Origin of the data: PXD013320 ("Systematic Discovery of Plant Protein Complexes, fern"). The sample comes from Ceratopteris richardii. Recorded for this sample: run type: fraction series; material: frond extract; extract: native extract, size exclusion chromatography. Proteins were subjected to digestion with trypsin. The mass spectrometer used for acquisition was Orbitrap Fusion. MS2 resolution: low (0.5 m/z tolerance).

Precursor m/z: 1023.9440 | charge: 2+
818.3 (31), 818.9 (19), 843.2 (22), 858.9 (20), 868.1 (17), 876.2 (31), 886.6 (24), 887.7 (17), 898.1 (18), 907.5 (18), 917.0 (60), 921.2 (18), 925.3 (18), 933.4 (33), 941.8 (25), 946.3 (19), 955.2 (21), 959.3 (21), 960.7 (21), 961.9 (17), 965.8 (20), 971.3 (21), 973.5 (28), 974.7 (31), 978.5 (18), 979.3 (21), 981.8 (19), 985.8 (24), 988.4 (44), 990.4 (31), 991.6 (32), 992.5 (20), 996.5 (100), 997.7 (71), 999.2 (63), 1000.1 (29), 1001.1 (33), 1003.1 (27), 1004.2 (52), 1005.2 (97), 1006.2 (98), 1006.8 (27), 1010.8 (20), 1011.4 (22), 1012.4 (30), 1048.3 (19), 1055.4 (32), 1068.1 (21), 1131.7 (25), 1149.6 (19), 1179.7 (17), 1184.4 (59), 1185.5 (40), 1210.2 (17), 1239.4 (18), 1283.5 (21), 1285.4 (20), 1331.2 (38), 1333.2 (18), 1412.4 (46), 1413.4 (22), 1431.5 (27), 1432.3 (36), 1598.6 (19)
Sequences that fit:
* TLFSGEEVEDDEWAEYK [fairly high]
Chemical formula: C91H127N19O35; Calculated mass: 2045.8742 Da; Precursor mass error: -0.4 ppm; Bond coverage: 8 of 16; Protein's organism: Ceratopteris richardii; Observed mass: 2045.873 Da
Peak identities:
m/z 843.2: y14^2
m/z 917.0: y15^2
m/z 973.5: y16^2
m/z 1055.4: y8
m/z 1184.4: y9
m/z 1185.5: y9 M+1
m/z 1283.5: y10
m/z 1412.4: y11
m/z 1413.4: y11 M+1
m/z 1598.6: y13